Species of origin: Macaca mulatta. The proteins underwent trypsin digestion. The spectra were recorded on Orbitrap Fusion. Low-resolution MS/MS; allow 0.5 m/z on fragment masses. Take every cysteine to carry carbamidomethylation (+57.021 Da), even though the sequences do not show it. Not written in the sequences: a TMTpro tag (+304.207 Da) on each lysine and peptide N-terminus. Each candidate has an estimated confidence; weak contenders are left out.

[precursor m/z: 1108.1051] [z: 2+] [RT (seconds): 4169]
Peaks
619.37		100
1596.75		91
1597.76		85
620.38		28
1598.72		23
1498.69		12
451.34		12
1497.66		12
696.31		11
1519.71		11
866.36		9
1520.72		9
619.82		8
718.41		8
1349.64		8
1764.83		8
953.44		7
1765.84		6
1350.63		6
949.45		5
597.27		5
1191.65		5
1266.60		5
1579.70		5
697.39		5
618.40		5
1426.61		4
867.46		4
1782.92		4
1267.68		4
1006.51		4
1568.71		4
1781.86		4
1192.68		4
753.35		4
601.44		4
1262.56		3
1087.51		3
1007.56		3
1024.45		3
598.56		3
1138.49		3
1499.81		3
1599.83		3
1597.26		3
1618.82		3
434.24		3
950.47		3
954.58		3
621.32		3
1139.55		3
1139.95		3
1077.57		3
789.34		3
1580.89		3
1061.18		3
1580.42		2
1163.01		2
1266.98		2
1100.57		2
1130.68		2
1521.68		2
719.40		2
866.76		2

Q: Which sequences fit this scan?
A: EYVGLSANQCAVPAK (0.99)

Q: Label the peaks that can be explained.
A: 451.34 [y1]; 597.27 [b2]; 619.37 [y3]; 696.31 [b3]; 697.39 [b3 isotope]; 718.41 [y4]; 719.40 [y4 isotope]; 753.35 [b4]; 789.34 [y5]; 866.36 [b5]; 949.45 [y6]; 950.47 [y6 isotope]; 953.44 [b6]; 954.58 [b6 isotope]; 1006.51 [b7-H2O]; 1007.56 [b7-H2O isotope]; 1024.45 [b7]; 1077.57 [y7]; 1138.49 [b8]; 1139.55 [b8 isotope]; 1191.65 [y8]; 1192.68 [y8 isotope]; 1262.56 [y9]; 1266.60 [b9]; 1349.64 [y10]; 1350.63 [y10 isotope]; 1426.61 [b10]; 1497.66 [b11]; 1498.69 [b11 isotope]; 1519.71 [y12]; 1520.72 [y12 isotope]; 1568.71 [a12]; 1579.70 [b12-NH3]; 1596.75 [b12]; 1618.82 [y13]; 1764.83 [b14]; 1765.84 [b14 isotope]; 1781.86 [y14]; 1782.92 [y14 isotope]